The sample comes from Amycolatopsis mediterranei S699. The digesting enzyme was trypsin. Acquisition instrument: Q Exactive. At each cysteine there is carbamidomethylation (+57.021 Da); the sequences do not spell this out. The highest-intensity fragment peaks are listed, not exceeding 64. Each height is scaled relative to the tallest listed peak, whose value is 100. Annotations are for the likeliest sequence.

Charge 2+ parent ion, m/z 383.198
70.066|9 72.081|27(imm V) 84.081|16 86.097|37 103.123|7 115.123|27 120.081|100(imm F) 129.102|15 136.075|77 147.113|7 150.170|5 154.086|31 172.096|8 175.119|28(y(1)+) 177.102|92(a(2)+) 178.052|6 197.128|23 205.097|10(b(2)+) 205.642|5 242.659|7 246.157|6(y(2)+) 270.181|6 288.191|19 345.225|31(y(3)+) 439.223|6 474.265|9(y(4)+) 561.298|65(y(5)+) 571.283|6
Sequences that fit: {"GFSEVAR": "confident"}
Molecular formula: C33H52N10O11
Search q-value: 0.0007
Organism: Amycolatopsis mediterranei
Neutral mass: 764.381 Da
Residues whose order the peaks leave open: G1-F2